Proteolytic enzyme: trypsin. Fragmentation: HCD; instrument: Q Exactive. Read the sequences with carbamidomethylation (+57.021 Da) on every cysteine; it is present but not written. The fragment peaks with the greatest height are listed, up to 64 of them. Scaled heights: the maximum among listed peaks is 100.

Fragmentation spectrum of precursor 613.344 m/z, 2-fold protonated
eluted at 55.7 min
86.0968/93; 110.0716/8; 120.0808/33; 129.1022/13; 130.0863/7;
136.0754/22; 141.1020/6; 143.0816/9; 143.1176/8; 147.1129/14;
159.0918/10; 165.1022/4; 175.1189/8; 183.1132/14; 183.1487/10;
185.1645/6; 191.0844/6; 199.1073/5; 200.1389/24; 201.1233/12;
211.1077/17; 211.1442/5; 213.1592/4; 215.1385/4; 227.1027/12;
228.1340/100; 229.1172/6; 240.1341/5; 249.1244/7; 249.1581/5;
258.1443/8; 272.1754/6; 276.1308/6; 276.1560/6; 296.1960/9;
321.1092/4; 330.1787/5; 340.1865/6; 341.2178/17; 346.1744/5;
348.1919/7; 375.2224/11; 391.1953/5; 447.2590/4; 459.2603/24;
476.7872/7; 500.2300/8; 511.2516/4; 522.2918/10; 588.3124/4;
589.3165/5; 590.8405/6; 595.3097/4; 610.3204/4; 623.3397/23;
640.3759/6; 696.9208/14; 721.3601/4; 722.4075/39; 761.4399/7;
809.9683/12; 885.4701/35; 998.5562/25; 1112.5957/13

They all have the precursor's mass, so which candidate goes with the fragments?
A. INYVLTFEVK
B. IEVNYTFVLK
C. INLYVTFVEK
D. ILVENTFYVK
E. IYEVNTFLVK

Best fit: C
Looking at matched b and y ions, we get 8 for A, 2 for B, 11 for C, 2 for D and 2 for E.

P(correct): 99%
What each peak is:
86.10 → L/I immonium
120.08 → F immonium
129.10 → y1-H2O
130.09 → y1-NH3
136.08 → Y immonium
147.11 → y1
183.11 → int(VT-H2O)
200.14 → a2
201.12 → int(VT)
211.11 → b2-NH3
228.13 → b2
229.12 → int(VE)
249.12 → int(TF)
258.14 → y2-H2O
276.16 → y2
330.18 → int(VTF-H2O)
341.22 → b3
348.19 → int(VTF)
375.22 → y3
391.20 → int(NLY)
447.26 → int(VTFV)
511.25 → int(YVTF)
522.29 → y4
623.34 → y5
722.41 → y6
885.47 → y7
998.56 → y8
1112.60 → y9